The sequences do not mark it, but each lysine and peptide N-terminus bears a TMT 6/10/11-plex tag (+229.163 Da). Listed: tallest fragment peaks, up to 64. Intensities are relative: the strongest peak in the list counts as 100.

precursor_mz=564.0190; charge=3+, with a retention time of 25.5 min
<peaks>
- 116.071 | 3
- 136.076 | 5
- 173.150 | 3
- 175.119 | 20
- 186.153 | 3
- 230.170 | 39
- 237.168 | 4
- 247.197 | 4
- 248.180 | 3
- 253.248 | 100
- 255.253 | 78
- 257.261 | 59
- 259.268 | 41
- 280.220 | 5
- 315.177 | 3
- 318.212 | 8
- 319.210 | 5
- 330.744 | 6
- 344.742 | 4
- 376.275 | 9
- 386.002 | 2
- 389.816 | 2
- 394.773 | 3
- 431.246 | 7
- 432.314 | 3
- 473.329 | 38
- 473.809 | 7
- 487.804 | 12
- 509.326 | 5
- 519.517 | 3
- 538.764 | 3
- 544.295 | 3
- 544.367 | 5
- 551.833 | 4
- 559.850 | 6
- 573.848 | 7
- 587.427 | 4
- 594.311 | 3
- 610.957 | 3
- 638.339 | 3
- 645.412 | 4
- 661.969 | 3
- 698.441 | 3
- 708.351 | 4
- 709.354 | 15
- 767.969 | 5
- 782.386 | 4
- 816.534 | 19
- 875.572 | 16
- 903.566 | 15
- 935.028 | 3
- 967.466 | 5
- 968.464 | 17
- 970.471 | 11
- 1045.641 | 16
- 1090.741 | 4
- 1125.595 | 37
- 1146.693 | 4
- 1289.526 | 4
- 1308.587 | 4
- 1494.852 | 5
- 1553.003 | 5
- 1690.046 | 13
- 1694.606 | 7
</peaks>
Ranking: {"KTQSAATAPK": "very strong"}
PTMs: only the fixed ones
Formula: C66[13C]12H135N16[15N]3O21
Precursor mass error: -2.5 ppm
Matched intensity: 28%
Backbone bonds with an ion: 9 of 9
Protein: Histone H2A (KIW84_057372, A0A9D4X5R6)
Location: 128-137
Organism: Pisum sativum
Neutral mass: 1689.035 Da
Interpreted peaks:
230.17 tag ion
473.33 y2
816.53 b3
875.57 a4
1045.64 b6
903.57 b4
1690.05 prec
487.80 b5^2
376.28 y1
573.85 b7^2
544.37 y3
587.43 b1
344.74 b2^2
237.17 y2^2
1146.69 b7
645.41 y4
698.44 y5-H2O

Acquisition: Sample from Lathyrus oleraceus subsp. oleraceus. Sample conditions: material: seed protein isolate. Proteins were proteolysed with trypsin. Acquired on Q Exactive.